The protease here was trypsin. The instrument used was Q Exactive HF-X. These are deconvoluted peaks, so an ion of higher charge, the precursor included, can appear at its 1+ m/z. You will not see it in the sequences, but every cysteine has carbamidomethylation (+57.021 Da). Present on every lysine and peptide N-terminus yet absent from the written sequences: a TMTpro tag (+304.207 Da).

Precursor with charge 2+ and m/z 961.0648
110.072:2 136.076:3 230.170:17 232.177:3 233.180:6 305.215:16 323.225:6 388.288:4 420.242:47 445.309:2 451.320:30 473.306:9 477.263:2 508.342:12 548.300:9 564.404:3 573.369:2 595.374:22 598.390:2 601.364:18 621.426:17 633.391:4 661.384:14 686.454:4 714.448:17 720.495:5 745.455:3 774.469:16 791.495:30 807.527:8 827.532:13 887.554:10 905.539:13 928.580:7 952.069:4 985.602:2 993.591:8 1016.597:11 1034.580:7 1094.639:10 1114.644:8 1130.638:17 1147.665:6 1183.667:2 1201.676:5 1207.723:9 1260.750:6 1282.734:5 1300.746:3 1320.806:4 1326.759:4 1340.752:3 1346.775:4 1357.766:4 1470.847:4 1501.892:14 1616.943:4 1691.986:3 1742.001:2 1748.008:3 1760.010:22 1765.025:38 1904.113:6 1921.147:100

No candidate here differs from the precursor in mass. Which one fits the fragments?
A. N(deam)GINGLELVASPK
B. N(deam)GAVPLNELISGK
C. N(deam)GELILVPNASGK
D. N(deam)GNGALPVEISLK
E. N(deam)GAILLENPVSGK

Selected: E, N(deam)GAILLENPVSGK.

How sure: 99%
Peak labels: 420.24 -> b1 | 451.32 -> y1 | 791.50 -> y5 | 595.37 -> y3 | 1130.64 -> b8 | 774.47 -> b5 | 305.22 -> cleaved tag | 1501.89 -> y12 | 661.38 -> b4 | 905.54 -> y6 | 508.34 -> y2 | 1016.60 -> b7 | 887.55 -> b6 | 548.30 -> b3 | 1034.58 -> y7 | 1147.67 -> y8 | 1260.75 -> y9 | 1326.76 -> b10 | 952.07 -> parent-H2O++ | 633.39 -> a4 | 477.26 -> b2